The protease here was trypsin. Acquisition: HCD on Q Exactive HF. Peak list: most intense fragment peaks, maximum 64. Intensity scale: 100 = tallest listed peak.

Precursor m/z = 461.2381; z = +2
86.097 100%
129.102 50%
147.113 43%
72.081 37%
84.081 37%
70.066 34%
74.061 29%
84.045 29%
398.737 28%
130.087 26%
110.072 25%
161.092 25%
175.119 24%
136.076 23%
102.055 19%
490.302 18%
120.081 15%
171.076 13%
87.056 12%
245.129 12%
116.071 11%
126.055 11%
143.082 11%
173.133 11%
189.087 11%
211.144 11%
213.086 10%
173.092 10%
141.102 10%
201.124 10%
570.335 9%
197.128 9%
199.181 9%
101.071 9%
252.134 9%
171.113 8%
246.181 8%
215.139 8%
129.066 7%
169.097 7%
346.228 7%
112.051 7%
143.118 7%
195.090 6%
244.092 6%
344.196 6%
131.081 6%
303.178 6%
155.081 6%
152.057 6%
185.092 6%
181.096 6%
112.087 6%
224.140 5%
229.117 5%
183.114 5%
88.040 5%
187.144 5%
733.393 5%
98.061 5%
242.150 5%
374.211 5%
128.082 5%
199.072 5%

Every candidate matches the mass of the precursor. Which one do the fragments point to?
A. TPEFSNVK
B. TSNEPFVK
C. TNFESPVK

Chosen: B (TSNEPFVK).

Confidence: firm, 98%
Annotated peaks: 70.066 is Imm-P, 72.081 is Imm-V, 74.061 is a1, 84.045 is Imm-E-H2O, 84.081 is Imm-K-NH3, 87.056 is Imm-N, 102.055 is Imm-E, 120.081 is Imm-F, 129.102 is y1-H2O, 130.087 is y1-NH3, 147.113 is y1, 161.092 is a2, 171.076 is b2-H2O, 189.087 is b2, 246.181 is y2, 344.196 is internal-PFV, 490.302 is y4, 733.393 is y6